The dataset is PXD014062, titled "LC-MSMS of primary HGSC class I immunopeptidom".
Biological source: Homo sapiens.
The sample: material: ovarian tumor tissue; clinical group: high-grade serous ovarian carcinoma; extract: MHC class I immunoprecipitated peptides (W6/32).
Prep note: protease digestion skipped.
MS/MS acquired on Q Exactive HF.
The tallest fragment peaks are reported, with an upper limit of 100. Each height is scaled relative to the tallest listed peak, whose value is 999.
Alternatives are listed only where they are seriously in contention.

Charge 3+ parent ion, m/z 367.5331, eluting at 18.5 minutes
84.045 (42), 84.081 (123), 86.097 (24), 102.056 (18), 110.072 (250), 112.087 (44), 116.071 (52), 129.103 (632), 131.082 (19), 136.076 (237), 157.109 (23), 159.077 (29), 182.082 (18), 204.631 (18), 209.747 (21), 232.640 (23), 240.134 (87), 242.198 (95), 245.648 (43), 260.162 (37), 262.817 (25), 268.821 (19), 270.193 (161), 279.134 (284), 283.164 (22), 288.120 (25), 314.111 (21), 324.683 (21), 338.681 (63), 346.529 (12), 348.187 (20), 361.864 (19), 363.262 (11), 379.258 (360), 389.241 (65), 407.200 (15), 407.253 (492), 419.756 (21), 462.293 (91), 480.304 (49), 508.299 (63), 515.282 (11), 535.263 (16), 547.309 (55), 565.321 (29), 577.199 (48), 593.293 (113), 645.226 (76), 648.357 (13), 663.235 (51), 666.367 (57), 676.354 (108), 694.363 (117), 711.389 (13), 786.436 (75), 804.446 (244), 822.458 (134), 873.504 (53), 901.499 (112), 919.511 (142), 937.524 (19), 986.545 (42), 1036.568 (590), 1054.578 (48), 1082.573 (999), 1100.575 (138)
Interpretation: RIHTGEKPY - 0.50 or RLHTGEKPY - 0.50
These differ only by I and L, which have the same mass.
Peak identities for the leading candidate: 182.082 (y1); 279.134 (y2); 593.293 (y5); 270.193 (b2); 407.253 (b3); 508.299 (b4); 565.321 (b5); 283.164 (b5++); 694.363 (b6); 822.458 (b7); 919.511 (b8); 407.200 (y7-H2O++); 389.241 (b3-H2O); 245.648 (b4-H2O++); 547.309 (b5-H2O); 676.354 (b6-H2O); 338.681 (b6-H2O++); 804.446 (b7-H2O); 901.499 (b8-H2O); 242.198 (a2); 379.258 (a3); 480.304 (a4); 666.367 (a6); 131.082 (int(TG-CO)); 159.077 (int(TG)); 288.120 (int(TGE)); 84.045 (imm(E-H2O)); 84.081 (imm(K-NH3)); 86.097 (imm(L/I)); 102.056 (imm(E)); 110.072 (imm(H)); 112.087 (imm(R-NH3)); 136.076 (imm(Y))